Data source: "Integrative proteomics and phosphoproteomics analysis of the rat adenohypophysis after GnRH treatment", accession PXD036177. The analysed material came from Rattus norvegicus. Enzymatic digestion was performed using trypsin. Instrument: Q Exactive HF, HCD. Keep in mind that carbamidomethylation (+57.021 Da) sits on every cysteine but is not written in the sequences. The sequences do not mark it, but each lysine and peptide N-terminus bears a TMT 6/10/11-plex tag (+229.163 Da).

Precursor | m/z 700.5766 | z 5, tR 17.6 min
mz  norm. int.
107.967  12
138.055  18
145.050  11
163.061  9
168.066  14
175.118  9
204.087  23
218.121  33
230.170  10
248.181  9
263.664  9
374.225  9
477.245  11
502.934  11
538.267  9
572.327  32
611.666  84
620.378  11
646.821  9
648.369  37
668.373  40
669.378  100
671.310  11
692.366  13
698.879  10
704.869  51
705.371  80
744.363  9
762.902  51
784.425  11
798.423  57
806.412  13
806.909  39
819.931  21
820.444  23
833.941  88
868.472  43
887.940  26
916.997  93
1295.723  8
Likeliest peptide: GSPTPSGTRPTAGQAAPPSQQPPKPQEQSR, probability 90%
Mods: only the fixed ones
Theoretical neutral mass: 3497.8381 Da
Precursor error: +2.4 ppm
Bond coverage: 11 of 29
Neutral mass: 3497.847 Da
Order not fixed by the main ion series: G1-S2, P3-T4, S6-G13, P18-Q21, P22-K24, P25-S29
Assignments: 175.118 -> y1; 744.363 -> y6; 1295.723 -> y9; 648.369 -> y9²⁺; 868.472 -> y13²⁺; 916.997 -> y14²⁺; 611.666 -> y14³⁺; 374.225 -> b2; 572.327 -> b4; 669.378 -> b5; 698.879 -> b13²⁺; 762.902 -> b14²⁺; 798.423 -> b15²⁺; 833.941 -> b16²⁺; 538.267 -> int. PPSQQ; 230.170 -> whole tag